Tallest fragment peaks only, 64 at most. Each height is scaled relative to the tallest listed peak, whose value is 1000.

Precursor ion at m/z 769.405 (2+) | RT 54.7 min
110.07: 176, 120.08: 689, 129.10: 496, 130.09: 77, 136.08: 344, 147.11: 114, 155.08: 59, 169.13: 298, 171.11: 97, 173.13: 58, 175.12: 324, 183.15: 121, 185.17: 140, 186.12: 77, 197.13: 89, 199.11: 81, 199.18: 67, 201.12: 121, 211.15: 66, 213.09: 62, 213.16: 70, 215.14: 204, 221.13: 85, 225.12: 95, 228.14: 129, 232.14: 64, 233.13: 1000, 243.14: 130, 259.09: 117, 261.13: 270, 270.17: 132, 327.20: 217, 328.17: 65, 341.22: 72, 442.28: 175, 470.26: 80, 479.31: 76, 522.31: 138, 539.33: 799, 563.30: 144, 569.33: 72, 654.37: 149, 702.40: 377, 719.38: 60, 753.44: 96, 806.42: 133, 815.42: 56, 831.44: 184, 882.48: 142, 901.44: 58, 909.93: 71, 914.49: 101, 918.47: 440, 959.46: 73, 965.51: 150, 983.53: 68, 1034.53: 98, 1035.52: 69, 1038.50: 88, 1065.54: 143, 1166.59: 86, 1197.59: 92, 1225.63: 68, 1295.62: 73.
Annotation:
ion	m/z
y1 +R	175.12
y5	563.30
y7 +GV	719.38
y8 +S	806.42
y10 +DI	1034.53
y11 +Y	1197.59
b2 +LV	213.16
b3 +Q	341.22
a2	185.17
imm F	120.08
imm Y	136.08
Candidate: LVQYDISGVPFGSR (likely, 75%); or LVQYDLSGVPFGSR (long shot, 20%)
Leucine and isoleucine cannot be told apart here.
Precursor neutral mass: 1536.795 Da
Probable second peptide in the scan: M(ox)IPTKPMVVETFSEYPPLGR [z=3] - y2 232.14, b2 261.13, y4 442.28, y5 539.33, y6 702.40, b7 815.42, y7 831.44, b8 914.49, y8 918.47, y9 1065.54, y10 1166.59

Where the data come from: Digestion enzyme: trypsin. Fragmentation: HCD.